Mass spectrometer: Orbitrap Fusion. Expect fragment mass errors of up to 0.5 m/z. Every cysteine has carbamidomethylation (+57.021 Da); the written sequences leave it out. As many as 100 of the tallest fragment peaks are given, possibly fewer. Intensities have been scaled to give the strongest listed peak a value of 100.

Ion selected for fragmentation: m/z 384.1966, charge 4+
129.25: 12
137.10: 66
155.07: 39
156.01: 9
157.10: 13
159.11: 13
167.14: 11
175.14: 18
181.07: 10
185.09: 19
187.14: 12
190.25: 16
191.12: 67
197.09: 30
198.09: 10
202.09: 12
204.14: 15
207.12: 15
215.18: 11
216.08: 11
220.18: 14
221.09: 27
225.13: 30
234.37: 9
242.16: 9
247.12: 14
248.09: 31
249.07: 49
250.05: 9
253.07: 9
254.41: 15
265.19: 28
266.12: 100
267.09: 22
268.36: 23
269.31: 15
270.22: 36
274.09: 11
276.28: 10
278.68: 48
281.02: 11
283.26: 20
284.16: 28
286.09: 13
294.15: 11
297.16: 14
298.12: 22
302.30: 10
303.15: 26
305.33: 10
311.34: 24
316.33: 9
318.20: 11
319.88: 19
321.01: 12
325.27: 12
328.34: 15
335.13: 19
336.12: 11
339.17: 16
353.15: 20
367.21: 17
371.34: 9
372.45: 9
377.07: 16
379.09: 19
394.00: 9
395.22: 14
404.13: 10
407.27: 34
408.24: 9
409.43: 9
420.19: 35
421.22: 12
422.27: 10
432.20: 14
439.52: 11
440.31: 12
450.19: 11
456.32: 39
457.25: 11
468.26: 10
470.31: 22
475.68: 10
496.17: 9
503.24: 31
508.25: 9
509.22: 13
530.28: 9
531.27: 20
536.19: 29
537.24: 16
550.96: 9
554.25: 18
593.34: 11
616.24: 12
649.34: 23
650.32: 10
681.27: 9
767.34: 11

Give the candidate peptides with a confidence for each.
AFSQHSNLTQHQK[+8.0142]
Certainty: 99%
Other candidates: none in contention

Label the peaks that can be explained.
y(1)-18 (137.10); y(1) (155.07); a(2) (191.12); y(2) (283.26); y(3) (420.19); y(3) iso1 (421.22); y(9)^2 (550.96); y(5) (649.34); y(5) iso1 (650.32)

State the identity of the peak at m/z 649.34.
m/z 649.34: y(5), the last 5 residues (TQHQK), charge 1+.

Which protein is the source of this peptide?
Zinc finger protein 184 (ZNF184, Q99676), residues 426 to 438.